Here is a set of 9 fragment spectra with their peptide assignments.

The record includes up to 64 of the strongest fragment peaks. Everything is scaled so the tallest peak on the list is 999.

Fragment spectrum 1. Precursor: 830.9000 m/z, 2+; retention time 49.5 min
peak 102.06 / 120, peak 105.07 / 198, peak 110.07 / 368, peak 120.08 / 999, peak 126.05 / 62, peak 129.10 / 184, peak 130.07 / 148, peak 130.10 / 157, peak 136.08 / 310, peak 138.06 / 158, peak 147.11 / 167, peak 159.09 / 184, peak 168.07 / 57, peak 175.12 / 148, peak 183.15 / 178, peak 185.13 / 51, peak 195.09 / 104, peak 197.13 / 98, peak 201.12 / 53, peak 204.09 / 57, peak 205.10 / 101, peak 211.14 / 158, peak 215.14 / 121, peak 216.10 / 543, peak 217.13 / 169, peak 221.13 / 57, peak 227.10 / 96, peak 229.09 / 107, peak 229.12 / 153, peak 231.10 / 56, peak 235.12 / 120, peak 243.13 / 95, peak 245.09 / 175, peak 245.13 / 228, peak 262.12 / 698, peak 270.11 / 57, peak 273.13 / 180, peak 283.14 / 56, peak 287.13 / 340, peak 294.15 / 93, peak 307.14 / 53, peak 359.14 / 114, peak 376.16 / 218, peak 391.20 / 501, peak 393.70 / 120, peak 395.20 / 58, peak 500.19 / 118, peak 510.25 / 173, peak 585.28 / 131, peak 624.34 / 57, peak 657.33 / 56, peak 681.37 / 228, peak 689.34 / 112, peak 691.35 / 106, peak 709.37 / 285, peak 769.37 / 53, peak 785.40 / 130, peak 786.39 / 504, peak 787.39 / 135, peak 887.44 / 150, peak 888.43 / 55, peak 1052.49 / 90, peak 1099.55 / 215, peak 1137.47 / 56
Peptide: FNNWGGSLSLGHPFGA
Assignment confidence: 0.90
Precursor mass error: +3.6 ppm | Source protein: Trifunctional enzyme subunit beta, mitochondrial (HADHB, P55084) | Order not fixed by the main ion series: F1-N2, G5-L8, S9-L10, G11-H12, F14-A16
Assignments: y3 = 294.15, y4 = 391.20, y6 = 585.28, y8 = 785.40, y12 = 1099.55, b2 = 262.12, b3 = 376.16, b2-NH3 = 245.09, b3-NH3 = 359.14, internal SLGH = 395.20, imm. H = 110.07, imm. F = 120.08, imm. W = 159.09

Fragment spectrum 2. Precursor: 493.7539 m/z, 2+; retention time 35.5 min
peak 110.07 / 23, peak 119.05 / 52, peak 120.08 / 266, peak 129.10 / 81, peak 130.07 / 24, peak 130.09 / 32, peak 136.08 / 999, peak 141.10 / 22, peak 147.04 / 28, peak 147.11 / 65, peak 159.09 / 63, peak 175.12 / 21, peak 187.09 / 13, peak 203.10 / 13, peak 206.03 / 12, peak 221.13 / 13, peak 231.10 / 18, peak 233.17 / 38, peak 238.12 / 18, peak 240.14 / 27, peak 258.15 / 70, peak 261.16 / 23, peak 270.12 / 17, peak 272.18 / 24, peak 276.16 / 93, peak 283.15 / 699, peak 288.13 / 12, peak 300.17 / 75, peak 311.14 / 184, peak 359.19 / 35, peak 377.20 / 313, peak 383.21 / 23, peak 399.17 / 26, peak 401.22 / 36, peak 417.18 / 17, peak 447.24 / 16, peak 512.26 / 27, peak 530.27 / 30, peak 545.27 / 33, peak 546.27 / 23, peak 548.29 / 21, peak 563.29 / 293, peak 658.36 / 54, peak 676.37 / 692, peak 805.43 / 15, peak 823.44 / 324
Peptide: YFLWTEK
Assignment confidence: 0.99
Precursor mass error: +2.4 ppm | Source protein: GRB2-related adapter protein 2 (GRAP2, O75791) | Order not fixed by the main ion series: none
Assignments: y1 = 147.11, y2 = 276.16, y3 = 377.20, y4 = 563.29, y5 = 676.37, y6 = 823.44, b2 = 311.14, y1-H2O = 129.10, y1-NH3 = 130.09, y2-H2O = 258.15, y3-H2O = 359.19, y4-H2O = 545.27, y5-H2O = 658.36, y6-H2O = 805.43, a2 = 283.15, internal TE-CO = 203.10, internal TE = 231.10, internal FL-CO = 233.17, internal FL = 261.16, internal WT-H2O = 270.12, internal LW-CO = 272.18, internal WT = 288.13, internal LW = 300.17, internal LWT-H2O = 383.21, internal WTE-H2O = 399.17, internal LWT = 401.22, internal WTE = 417.18, internal FLW = 447.24, internal FLWT = 548.29, imm. F = 120.08, imm. Y = 136.08, imm. W = 159.09

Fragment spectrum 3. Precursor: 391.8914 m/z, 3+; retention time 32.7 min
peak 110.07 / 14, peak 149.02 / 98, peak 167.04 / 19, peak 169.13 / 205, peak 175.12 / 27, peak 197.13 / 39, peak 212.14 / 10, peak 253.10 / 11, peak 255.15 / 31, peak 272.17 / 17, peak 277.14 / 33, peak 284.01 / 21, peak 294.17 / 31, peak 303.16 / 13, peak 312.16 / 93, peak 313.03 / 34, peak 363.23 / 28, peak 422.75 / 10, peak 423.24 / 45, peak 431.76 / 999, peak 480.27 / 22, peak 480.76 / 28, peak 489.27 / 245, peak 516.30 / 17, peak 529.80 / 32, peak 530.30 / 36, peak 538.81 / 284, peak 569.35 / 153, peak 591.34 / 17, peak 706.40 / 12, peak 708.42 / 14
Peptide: PVDHRPSLPR
Assignment confidence: 0.99
Precursor mass error: +9.3 ppm | Source protein: 6-phosphofructo-2-kinase/fructose-2,6-bisphosphatase 3 (PFKFB3, Q16875) | Order not fixed by the main ion series: P6-L8
Assignments: y1 = 175.12, y2 = 272.17, y5 = 569.35, y6 2+ = 363.23, y7 2+ = 431.76, y8 2+ = 489.27, y9 2+ = 538.81, b2 = 197.13, b3 = 312.16, b5 2+ = 303.16, y2-NH3 = 255.15, y6-NH3 = 708.42, y7-H2O 2+ = 422.75, y7-NH3 2+ = 423.24, y8-H2O 2+ = 480.27, y8-NH3 2+ = 480.76, y9-H2O 2+ = 529.80, y9-NH3 2+ = 530.30, a2 = 169.13, internal DH = 253.10, internal HR = 294.17, imm. H = 110.07

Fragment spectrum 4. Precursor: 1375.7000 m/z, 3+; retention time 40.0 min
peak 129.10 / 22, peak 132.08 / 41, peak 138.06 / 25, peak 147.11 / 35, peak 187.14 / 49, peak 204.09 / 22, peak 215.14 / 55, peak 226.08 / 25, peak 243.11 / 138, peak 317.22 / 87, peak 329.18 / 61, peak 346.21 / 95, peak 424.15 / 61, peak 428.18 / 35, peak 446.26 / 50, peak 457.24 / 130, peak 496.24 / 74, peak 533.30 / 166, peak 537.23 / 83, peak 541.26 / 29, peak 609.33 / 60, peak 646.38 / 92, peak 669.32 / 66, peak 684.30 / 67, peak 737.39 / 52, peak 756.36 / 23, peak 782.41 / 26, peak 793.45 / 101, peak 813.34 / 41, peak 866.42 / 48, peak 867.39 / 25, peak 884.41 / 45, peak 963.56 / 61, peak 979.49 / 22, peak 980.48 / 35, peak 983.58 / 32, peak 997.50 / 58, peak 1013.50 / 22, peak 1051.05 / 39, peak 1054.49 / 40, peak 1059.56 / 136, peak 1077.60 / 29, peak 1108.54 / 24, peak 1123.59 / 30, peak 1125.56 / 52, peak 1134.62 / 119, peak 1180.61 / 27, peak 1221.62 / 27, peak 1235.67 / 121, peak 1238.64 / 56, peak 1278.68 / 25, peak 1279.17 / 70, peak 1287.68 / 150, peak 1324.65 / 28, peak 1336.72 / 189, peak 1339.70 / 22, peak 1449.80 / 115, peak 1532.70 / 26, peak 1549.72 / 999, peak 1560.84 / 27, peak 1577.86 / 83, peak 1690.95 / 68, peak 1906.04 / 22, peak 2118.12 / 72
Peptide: EAQIHEGFQELLRTLNQPDSQLQLTTGNGLFLSEGLK
Assignment confidence: 0.90
Precursor mass error: -9.6 ppm | Source protein: Alpha-1-antitrypsin (SERPINA1, P01009) | Order not fixed by the main ion series: E1-R13, T14-L15, P18-D19, S20-Q21, G29-L30, G35-L36
Assignments: y1 = 147.11, y3 = 317.22, y4 = 446.26, y5 = 533.30, y6 = 646.38, y7 = 793.45, y9 = 963.56, y10 = 1077.60, y11 = 1134.62, y12 = 1235.67, y13 = 1336.72, y14 = 1449.80, y15 = 1577.86, y16 = 1690.95, y18 = 1906.04, y20 = 2118.12, y20 2+ = 1059.56, y21 2+ = 1123.59, y22 2+ = 1180.61, y24 2+ = 1287.68, y1-H2O = 129.10, y12-H2O 2+ = 609.33, y15-NH3 = 1560.84, y20-NH3 2+ = 1051.05, y24-H2O 2+ = 1278.68, y24-NH3 2+ = 1279.17, internal TL-CO = 187.14, internal TL = 215.14, internal NQ = 243.11, internal TLN = 329.18, internal QPDS = 428.18, internal TLNQ = 457.24, internal PDSQL = 541.26, internal PDSQLQ = 669.32

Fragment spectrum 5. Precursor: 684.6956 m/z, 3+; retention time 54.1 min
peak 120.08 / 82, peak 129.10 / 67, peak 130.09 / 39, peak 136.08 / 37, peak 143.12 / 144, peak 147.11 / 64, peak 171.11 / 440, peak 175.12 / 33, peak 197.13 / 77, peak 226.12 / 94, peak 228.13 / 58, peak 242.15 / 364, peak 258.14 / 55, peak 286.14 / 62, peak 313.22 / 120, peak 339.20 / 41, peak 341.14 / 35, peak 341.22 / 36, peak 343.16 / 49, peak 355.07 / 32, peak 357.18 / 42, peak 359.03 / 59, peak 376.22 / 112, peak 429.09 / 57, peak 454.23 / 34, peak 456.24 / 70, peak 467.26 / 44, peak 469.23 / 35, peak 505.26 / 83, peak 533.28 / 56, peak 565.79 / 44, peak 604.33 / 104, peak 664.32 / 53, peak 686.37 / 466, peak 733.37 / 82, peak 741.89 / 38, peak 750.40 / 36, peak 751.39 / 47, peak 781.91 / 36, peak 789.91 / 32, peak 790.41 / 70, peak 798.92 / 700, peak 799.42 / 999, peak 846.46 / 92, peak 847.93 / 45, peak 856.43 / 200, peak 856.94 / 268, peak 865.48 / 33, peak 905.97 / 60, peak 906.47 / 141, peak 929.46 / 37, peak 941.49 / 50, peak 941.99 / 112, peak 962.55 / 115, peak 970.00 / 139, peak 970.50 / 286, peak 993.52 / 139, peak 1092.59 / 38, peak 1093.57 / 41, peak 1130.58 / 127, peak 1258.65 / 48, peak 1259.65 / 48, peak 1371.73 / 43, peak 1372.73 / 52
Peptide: LGAVDPQLQHFIEVETQK
Assignment confidence: 0.99
Precursor mass error: -1.8 ppm | Source protein: Mitochondrial import inner membrane translocase subunit Tim8 A (TIMM8A, O60220) | Order not fixed by the main ion series: T16-Q17
Assignments: y1 = 147.11, y3 = 376.22, y4 = 505.26, y5 = 604.33, y6 = 733.37, y7 = 846.46, y8 = 993.52, y9 = 1130.58, y9 2+ = 565.79, y10 = 1258.65, y11 = 1371.73, y11 2+ = 686.37, y12 2+ = 750.40, y13 2+ = 798.92, y14 2+ = 856.43, y15 2+ = 905.97, y16 2+ = 941.49, y17 2+ = 970.00, b2 = 171.11, b3 = 242.15, b4 = 341.22, b5 = 456.24, y1-H2O = 129.10, y1-NH3 = 130.09, y2-NH3 = 258.14, y12-NH3 2+ = 741.89, y13-H2O 2+ = 789.91, y13-NH3 2+ = 790.41, y14-NH3 2+ = 847.93, b7-NH3 = 664.32, a2 = 143.12, a4 = 313.22, internal PQ = 226.12, internal GAV = 228.13, internal AVD = 286.14, internal PQL = 339.20, internal DPQ = 341.14, internal GAVD = 343.16, internal DPQL = 454.23, internal PQLQ = 467.26, internal PQLQHF = 751.39, imm. F = 120.08, y13 2+ isotope = 799.42, y14 2+ isotope = 856.94, y17 2+ isotope = 970.50, y10 isotope = 1259.65, y11 isotope = 1372.73

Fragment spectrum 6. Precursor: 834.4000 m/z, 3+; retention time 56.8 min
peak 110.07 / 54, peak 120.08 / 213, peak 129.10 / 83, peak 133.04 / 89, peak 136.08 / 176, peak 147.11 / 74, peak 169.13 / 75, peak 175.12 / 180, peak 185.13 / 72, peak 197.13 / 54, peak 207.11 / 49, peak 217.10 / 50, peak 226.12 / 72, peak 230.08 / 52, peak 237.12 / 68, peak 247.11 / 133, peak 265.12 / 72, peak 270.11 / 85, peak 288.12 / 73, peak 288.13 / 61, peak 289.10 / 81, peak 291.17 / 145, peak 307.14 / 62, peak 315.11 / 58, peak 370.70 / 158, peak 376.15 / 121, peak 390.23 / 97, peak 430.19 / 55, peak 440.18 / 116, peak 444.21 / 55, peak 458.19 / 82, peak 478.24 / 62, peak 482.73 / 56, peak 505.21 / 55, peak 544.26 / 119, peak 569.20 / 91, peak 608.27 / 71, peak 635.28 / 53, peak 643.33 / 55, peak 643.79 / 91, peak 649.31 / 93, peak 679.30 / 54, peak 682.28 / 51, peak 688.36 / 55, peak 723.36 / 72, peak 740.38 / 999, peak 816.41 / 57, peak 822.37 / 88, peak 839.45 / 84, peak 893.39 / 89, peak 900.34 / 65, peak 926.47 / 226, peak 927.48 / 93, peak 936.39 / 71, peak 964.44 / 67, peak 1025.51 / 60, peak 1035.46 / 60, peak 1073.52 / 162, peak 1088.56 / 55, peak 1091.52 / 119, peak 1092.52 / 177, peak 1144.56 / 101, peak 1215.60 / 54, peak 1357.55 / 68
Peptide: YTEPGSHVSQEAAAFSVPVMTHR
Assignment confidence: 0.90
Precursor mass error: -0.9 ppm | Source protein: Collagen alpha-1(XV) chain (COL15A1, P39059) | Order not fixed by the main ion series: Y1-T2, E3-E11, A14-S16, M20-H22
Assignments: y1 = 175.12, y4 = 544.26, y5 = 643.33, y6 = 740.38, y6 2+ = 370.70, y7 = 839.45, b2 = 265.12, b11 2+ = 608.27, b12 2+ = 643.79, b13 2+ = 679.30, y6-NH3 = 723.36, b2-H2O = 247.11, b3-H2O = 376.15, a2 = 237.12, internal VP-CO = 169.13, internal VP = 197.13, internal VSQE = 444.21, internal PGSHV = 478.24, imm. H = 110.07, imm. F = 120.08, imm. Y = 136.08

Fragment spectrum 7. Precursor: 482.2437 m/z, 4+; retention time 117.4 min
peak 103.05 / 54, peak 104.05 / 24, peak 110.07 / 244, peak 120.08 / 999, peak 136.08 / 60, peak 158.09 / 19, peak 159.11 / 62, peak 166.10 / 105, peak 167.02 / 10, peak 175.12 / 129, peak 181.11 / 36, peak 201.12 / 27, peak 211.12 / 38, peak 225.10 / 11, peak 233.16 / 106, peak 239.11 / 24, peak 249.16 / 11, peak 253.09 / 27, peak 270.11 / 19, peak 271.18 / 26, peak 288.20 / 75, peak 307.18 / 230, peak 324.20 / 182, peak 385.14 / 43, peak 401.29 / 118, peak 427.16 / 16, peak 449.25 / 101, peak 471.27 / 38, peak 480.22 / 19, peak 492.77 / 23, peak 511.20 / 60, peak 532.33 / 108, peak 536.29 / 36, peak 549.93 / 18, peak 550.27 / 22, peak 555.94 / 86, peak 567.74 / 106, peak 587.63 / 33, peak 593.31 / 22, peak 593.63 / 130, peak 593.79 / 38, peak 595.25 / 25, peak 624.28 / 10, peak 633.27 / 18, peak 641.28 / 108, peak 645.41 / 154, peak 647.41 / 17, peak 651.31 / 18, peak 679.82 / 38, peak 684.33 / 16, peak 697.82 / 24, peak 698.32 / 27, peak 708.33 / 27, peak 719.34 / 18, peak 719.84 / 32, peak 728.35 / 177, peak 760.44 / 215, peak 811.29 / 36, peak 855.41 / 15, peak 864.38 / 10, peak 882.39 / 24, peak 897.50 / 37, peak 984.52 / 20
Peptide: [+42.0106]-SLRPDEDSSHDLMLLR
Assignment confidence: 0.90
Precursor mass error: +7.5 ppm | Source protein: Kallikrein-2 (KLK2, P20151) | Order not fixed by the main ion series: S1-D7
Assignments: y1 = 175.12, y2 = 288.20, y3 = 401.29, y4 = 532.33, y5 = 645.41, y6 = 760.44, y7 = 897.50, y7 2+ = 449.25, y8 2+ = 492.77, y9 2+ = 536.29, b11 2+ = 641.28, y1-NH3 = 158.09, y2-NH3 = 271.18, b5-H2O = 593.31, internal DSSH = 427.16, imm. M = 104.05, imm. H = 110.07

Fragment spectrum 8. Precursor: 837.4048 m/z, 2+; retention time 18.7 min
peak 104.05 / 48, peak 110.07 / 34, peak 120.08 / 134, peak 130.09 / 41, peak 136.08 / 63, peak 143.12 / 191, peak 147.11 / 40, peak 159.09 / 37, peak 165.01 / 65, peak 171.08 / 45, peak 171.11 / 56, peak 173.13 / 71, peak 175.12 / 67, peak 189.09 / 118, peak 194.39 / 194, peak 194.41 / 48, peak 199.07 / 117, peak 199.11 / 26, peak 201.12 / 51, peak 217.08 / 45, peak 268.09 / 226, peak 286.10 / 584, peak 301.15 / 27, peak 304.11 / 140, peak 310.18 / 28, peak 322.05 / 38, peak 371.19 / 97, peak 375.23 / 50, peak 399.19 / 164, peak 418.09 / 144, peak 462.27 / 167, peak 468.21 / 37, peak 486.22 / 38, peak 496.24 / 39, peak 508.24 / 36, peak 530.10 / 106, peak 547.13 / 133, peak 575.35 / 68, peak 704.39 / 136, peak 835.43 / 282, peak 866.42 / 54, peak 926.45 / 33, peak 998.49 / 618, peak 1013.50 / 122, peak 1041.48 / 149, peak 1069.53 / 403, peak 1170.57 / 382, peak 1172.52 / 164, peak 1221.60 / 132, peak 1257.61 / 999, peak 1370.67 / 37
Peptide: [+42.0106]-RSMSTAYMELSSLR
Assignment confidence: 0.99
Precursor mass error: +2.3 ppm | Source protein: Immunoglobulin heavy variable 1-45 (IGHV1-45, A0A0A0MS14) | Order not fixed by the main ion series: R1-M3, S12-L13
Assignments: y1 = 175.12, y3 = 375.23, y4 = 462.27, y5 = 575.35, y6 = 704.39, y7 = 835.43, y8 = 998.49, y9 = 1069.53, y10 = 1170.57, y11 = 1257.61, internal ST-H2O = 171.08, internal LS-CO = 173.13, internal ST = 189.09, internal LS = 201.12, imm. M = 104.05, imm. Y = 136.08

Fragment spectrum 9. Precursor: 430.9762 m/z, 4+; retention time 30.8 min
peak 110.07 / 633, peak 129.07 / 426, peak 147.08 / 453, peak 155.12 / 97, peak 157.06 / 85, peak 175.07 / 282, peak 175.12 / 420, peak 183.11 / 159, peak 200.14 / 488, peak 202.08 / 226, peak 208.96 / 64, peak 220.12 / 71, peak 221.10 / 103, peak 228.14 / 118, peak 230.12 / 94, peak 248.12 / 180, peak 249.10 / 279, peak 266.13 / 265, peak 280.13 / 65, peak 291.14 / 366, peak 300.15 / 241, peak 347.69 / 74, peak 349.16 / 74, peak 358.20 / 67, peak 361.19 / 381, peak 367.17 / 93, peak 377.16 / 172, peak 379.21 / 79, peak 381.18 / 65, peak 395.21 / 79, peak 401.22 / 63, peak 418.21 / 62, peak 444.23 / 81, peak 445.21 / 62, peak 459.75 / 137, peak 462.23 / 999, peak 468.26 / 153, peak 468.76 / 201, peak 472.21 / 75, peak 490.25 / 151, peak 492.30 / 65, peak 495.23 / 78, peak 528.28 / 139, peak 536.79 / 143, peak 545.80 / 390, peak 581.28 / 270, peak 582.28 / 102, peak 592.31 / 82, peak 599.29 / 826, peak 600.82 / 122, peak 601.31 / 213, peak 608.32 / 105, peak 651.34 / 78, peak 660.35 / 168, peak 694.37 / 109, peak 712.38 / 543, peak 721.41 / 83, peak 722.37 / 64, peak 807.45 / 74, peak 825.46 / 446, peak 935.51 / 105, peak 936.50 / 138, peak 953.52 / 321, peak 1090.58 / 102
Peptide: SSNLTQHQLLHTGER
Assignment confidence: 0.99
Precursor mass error: +6.1 ppm | Order not fixed by the main ion series: N3-L4, T5-Q6, G13-E14
Assignments: y1 = 175.12, y3 = 361.19, y4 = 462.23, y5 = 599.29, y5 2+ = 300.15, y6 = 712.38, y7 = 825.46, y8 = 953.52, y9 = 1090.58, y9 2+ = 545.80, y11 2+ = 660.35, b2 = 175.07, y4-H2O = 444.23, y4-NH3 = 445.21, y5-H2O = 581.28, y5-H2O 2+ = 291.14, y6-H2O = 694.37, y6-H2O 2+ = 347.69, y7-H2O = 807.45, y8-H2O = 935.51, y8-NH3 = 936.50, y8-H2O 2+ = 468.26, y8-NH3 2+ = 468.76, y9-H2O 2+ = 536.79, y10-H2O 2+ = 600.82, y10-NH3 2+ = 601.31, y11-H2O 2+ = 651.34, b2-H2O = 157.06, a2 = 147.08, internal NL-CO = 200.14, internal SN = 202.08, internal NL = 228.14, internal TQ = 230.12, internal QH = 266.13, internal TQH-H2O = 349.16, internal TQH = 367.17, internal HQL = 379.21, internal HQLL = 492.30, internal TQHQ = 495.23, imm. H = 110.07

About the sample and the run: The origin of the sample is Homo sapiens. Fragmentation technique: HCD.